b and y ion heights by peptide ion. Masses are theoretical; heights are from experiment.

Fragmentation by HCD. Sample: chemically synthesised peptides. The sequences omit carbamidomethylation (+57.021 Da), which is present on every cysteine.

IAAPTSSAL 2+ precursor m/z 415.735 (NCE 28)
1. 132.102 100 "y_1"
2. 185.128 20 "b_2"
3. 203.139 25 "y_2"
4. 256.166 6 "b_3"
5. 454.266 4 "b_5"
6. 541.298 4 "b_6"
7. 575.304 7 "y_6"
8. 628.330 15 "b_7"
9. 646.341 3 "y_7"
10. 699.367 8 "b_8"

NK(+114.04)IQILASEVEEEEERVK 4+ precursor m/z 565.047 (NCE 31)
1. 147.113 6 "y_1"
2. 235.640 1 "b_3++"
3. 246.181 6 "y_2"
4. 299.669 5 "b_4++"
5. 356.211 5 "b_5++"
6. 357.188 10 "b_2"
7. 402.282 3 "y_3"
8. 412.753 3 "b_6++"
9. 448.272 1 "b_7++"
10. 459.730 2 "y_7++"
11. 470.272 9 "b_3"
12. 524.251 6 "y_8++"
13. 531.325 4 "y_4"
14. 573.786 17 "y_9++"
15. 598.331 28 "b_4"
16. 660.367 7 "y_5"
17. 681.823 50 "y_11++"
18. 711.415 43 "b_5"
19. 715.046 2 "y_17+++"
20. 717.341 100 "y_12++"
21. 773.883 32 "y_13++"
22. 789.410 6 "y_6"
23. 824.499 3 "b_6"
24. 830.425 9 "y_14++"
25. 894.455 2 "y_15++"
26. 918.453 10 "y_7"
27. 1047.495 12 "y_8"
28. 1146.564 4 "y_9"
29. 1275.606 1 "y_10"

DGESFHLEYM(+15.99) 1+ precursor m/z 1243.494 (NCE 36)
1. 166.053 4 "y_1"
2. 173.056 1 "b_2"
3. 302.098 5 "b_3"
4. 329.117 8 "y_2"
5. 389.130 5 "b_4"
6. 536.199 5 "b_5"
7. 571.243 3 "y_4"
8. 673.258 100 "b_6"
9. 708.302 14 "y_5"
10. 786.342 58 "b_7"
11. 855.371 2 "y_6"
12. 915.384 55 "b_8"
13. 942.403 1 "y_7"
14. 1078.448 12 "b_9"
15. 1128.467 1 "y_9"

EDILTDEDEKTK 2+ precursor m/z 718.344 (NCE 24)
1. 147.113 6 "y_1"
2. 245.077 42 "b_2"
3. 248.160 12 "y_2"
4. 358.161 71 "b_3"
5. 376.255 10 "y_3"
6. 471.245 18 "b_4"
7. 483.225 5 "y_8++"
8. 505.298 11 "y_4"
9. 539.767 23 "y_9++"
10. 572.293 8 "b_5"
11. 596.309 57 "y_10++"
12. 620.325 9 "y_5"
13. 653.822 12 "y_11++"
14. 687.320 7 "b_6"
15. 749.368 21 "y_6"
16. 816.362 3 "b_7"
17. 864.395 40 "y_7"
18. 931.389 3 "b_8"
19. 965.442 100 "y_8"
20. 1078.526 51 "y_9"
21. 1188.527 3 "b_10"
22. 1191.610 5 "y_10"
23. 1289.574 4 "b_11"

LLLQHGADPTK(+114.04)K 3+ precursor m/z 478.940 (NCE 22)
1. 227.175 15 "b_2"
2. 294.179 6 "y_4++"
3. 389.251 1 "y_2"
4. 424.735 5 "b_8++"
5. 473.261 3 "b_9++"
6. 484.251 10 "y_8++"
7. 548.281 5 "y_9++"
8. 587.351 12 "y_4"
9. 604.823 100 "y_10++"
10. 661.365 34 "y_11++"
11. 702.378 2 "y_5"
12. 830.437 3 "y_7"
13. 848.462 3 "b_8"
14. 967.496 2 "y_8"

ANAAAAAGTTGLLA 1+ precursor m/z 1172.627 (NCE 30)
1. 186.087 9 "b_2"
2. 257.124 44 "b_3"
3. 328.162 55 "b_4"
4. 399.199 67 "b_5"
5. 470.236 100 "b_6"
6. 541.273 50 "b_7"
7. 598.294 41 "b_8"
8. 699.342 23 "b_9"
9. 703.398 24 "y_8"
10. 774.436 7 "y_9"
11. 800.390 11 "b_10"
12. 857.411 17 "b_11"
13. 970.495 23 "b_12"
14. 1083.579 12 "b_13"

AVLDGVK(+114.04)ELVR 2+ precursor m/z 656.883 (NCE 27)
1. 171.113 42 "b_2"
2. 175.119 16 "y_1"
3. 274.187 11 "y_2"
4. 284.197 13 "b_3"
5. 379.730 2 "y_5++"
6. 387.271 7 "y_3"
7. 399.224 11 "b_4"
8. 429.264 2 "y_6++"
9. 456.245 6 "b_5"
10. 457.775 15 "y_7++"
11. 515.288 24 "y_8++"
12. 516.314 18 "y_4"
13. 555.314 7 "b_6"
14. 571.830 100 "y_9++"
15. 621.364 9 "y_10++"
16. 758.452 48 "y_5"
17. 797.452 5 "b_7"
18. 857.520 10 "y_6"
19. 914.542 51 "y_7"
20. 926.494 3 "b_8"
21. 1029.569 69 "y_8"
22. 1039.578 6 "b_9"
23. 1138.647 7 "b_10"
24. 1142.653 44 "y_9"

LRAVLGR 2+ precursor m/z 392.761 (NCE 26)
1. 175.119 32 "y_1"
2. 232.140 8 "y_2"
3. 270.192 13 "b_2"
4. 336.219 13 "y_6++"
5. 341.230 7 "b_3"
6. 345.224 13 "y_3"
7. 440.298 33 "b_4"
8. 444.293 16 "y_4"
9. 515.330 100 "y_5"
10. 553.382 26 "b_5"
11. 610.404 42 "b_6"

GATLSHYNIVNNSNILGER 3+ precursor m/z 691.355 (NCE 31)
1. 129.066 6 "b_2"
2. 175.119 27 "y_1"
3. 230.114 11 "b_3"
4. 294.179 1 "y_5++"
5. 304.162 4 "y_2"
6. 343.198 2 "b_4"
7. 361.183 58 "y_3"
8. 422.701 8 "b_8++"
9. 430.230 2 "b_5"
10. 474.267 91 "y_4"
11. 479.243 9 "b_9++"
12. 508.760 1 "y_9++"
13. 528.777 2 "b_10++"
14. 567.289 10 "b_6"
15. 585.799 2 "b_11++"
16. 587.351 35 "y_5"
17. 642.820 3 "b_12++"
18. 686.336 5 "b_13++"
19. 701.394 53 "y_6"
20. 730.352 16 "b_7"
21. 743.358 2 "b_14++"
22. 753.389 1 "y_13++"
23. 788.426 45 "y_7"
24. 799.900 2 "b_15++"
25. 821.918 1 "y_14++"
26. 844.395 76 "b_8"
27. 856.442 2 "b_16++"
28. 865.434 2 "y_15++"
29. 902.469 42 "y_8"
30. 957.479 86 "b_9"
31. 972.500 2 "y_17++"
32. 1016.512 100 "y_9"
33. 1056.547 24 "b_10"
34. 1115.580 13 "y_10"
35. 1170.590 7 "b_11"
36. 1284.633 2 "b_12"
37. 1485.708 1 "b_14"

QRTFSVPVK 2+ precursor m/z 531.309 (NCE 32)
1. 147.113 52 "y_1"
2. 246.181 8 "y_2"
3. 285.167 2 "b_2"
4. 310.661 2 "b_5++"
5. 343.234 56 "y_3"
6. 360.195 6 "b_6++"
7. 386.215 1 "b_3"
8. 408.722 10 "b_7++"
9. 442.302 2 "y_4"
10. 529.334 1 "y_5"
11. 533.283 2 "b_4"
12. 620.315 20 "b_5"
13. 719.383 100 "b_6"
14. 777.451 2 "y_7"
15. 816.436 1 "b_7"
16. 915.505 22 "b_8"

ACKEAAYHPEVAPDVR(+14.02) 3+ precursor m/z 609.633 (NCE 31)
1. 189.135 5 "y_1"
2. 232.075 17 "b_2"
3. 288.203 100 "y_2"
4. 360.170 2 "b_3"
5. 448.745 23 "y_8++"
6. 466.208 8 "b_8++"
7. 489.213 6 "b_4"
8. 500.283 9 "y_4"
9. 517.275 8 "y_9++"
10. 560.250 2 "b_5"
11. 571.320 11 "y_5"
12. 579.256 6 "b_10++"
13. 598.807 2 "y_10++"
14. 628.790 5 "b_11++"
15. 631.287 3 "b_6"
16. 634.325 7 "y_11++"
17. 664.309 4 "b_12++"
18. 669.844 16 "y_12++"
19. 670.388 19 "y_6"
20. 734.365 24 "y_13++"
21. 770.348 10 "b_14++"
22. 794.350 8 "b_7"
23. 798.412 34 "y_14++"
24. 799.431 11 "y_7"
25. 896.484 59 "y_8"
26. 931.409 18 "b_8"
27. 1033.542 5 "y_9"

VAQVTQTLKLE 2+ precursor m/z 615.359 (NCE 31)
1. 148.060 22 "y_1"
2. 171.113 47 "b_2"
3. 261.145 34 "y_2"
4. 299.171 100 "b_3"
5. 389.239 43 "y_3"
6. 398.240 18 "b_4"
7. 499.287 7 "b_5"
8. 502.324 19 "y_4"
9. 530.306 9 "y_9++"
10. 603.371 21 "y_5"
11. 728.394 6 "b_7"
12. 731.430 16 "y_6"
13. 832.477 71 "y_7"
14. 841.478 8 "b_8"
15. 931.546 46 "y_8"
16. 1059.604 16 "y_9"
17. 1130.642 6 "y_10"